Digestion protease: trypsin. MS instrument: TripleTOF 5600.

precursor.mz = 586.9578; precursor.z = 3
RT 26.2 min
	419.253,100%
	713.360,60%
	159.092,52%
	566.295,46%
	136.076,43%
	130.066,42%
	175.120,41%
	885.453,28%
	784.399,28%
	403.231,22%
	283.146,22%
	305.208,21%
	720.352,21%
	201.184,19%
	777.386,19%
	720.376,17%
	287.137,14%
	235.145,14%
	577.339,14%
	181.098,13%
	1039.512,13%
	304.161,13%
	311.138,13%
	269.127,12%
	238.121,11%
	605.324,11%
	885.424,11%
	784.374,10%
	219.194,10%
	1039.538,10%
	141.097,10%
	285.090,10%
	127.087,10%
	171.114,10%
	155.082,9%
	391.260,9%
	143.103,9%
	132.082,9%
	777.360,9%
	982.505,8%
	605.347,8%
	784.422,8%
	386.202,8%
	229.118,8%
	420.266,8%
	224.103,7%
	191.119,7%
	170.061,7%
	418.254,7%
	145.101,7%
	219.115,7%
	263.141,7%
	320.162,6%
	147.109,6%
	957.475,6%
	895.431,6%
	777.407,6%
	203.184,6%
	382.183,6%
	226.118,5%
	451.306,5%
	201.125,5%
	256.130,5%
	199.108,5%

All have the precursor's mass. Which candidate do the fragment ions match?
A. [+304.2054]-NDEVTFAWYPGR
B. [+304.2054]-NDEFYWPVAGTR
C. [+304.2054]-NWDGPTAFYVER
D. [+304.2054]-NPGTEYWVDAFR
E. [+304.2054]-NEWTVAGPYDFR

C, i.e. [+304.2054]-NWDGPTAFYVER. The counts of b and y ions that match are 2 for A, 2 for B, 13 for C, 3 for D and 2 for E.

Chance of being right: 99%
Explained peaks: 127.087 -> internal GP-CO, 136.076 -> imm Y, 155.082 -> internal GP, 159.092 -> imm W, 171.114 -> internal PT-CO, 175.120 -> y(1), 181.098 -> internal PT-H2O, 199.108 -> internal PT, 201.125 -> internal VE-CO, 229.118 -> internal VE, 235.145 -> internal YV-CO, 238.121 -> internal GPT-H2O, 256.130 -> internal GPT, 263.141 -> internal YV, 283.146 -> internal FY-CO, 287.137 -> y(2)-NH3, 304.161 -> y(2), 311.138 -> internal FY, 320.162 -> internal TAF, 386.202 -> y(3)-NH3, 391.260 -> a(1), 403.231 -> y(3), 419.253 -> b(1), 566.295 -> y(4), 577.339 -> a(2), 605.324 -> b(2), 713.360 -> y(5), 720.352 -> b(3), 777.386 -> b(4), 784.399 -> y(6), 885.453 -> y(7), 957.475 -> b(6)-H2O, 982.505 -> y(8), 1039.512 -> y(9)